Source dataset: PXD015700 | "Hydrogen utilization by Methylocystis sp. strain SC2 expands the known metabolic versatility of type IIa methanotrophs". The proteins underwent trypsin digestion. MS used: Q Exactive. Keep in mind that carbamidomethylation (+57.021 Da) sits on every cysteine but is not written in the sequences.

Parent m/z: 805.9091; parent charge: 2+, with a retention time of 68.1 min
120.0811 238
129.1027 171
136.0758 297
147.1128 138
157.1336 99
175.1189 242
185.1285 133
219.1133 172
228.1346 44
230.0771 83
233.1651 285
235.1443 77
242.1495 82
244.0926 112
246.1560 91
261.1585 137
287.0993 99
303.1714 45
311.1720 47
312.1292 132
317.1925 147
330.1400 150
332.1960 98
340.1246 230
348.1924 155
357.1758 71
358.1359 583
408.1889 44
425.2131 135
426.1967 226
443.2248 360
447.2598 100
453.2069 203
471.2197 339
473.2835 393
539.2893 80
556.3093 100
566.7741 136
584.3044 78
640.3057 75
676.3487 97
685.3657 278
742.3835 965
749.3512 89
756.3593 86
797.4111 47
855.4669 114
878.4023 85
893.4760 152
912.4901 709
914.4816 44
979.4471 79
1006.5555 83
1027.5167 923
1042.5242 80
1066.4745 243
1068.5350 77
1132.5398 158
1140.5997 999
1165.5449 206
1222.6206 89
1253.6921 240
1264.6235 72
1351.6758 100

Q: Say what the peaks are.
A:
1140.5997: y12
742.3835: y8
1027.5167: y11
912.4901: y10
358.1359: b5
473.2835: y5
443.2248: a6
471.2197: b6
685.3657: y7
175.1189: y1
1253.6921: y13
340.1246: b5-H2O
453.2069: b6-H2O
330.1400: a5
317.1925: y3
185.1285: internal AI
855.4669: y9
244.0926: internal DGA
556.3093: a7
287.0993: b4
157.1336: internal AI-CO
246.1560: y2
756.3593: b9
230.0771: b3
242.1495: internal GAI
584.3044: b7
357.1758: internal DGAI
228.1346: internal GLG

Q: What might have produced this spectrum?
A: GGDGAIIDGLGPDGVAAR
Match probability: 99%

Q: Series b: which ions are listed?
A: b3, b4, b5, b6, b7 and b9.

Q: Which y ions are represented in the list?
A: y1, y2, y3, y5, y7, y8, y9, y10, y11, y12 and y13.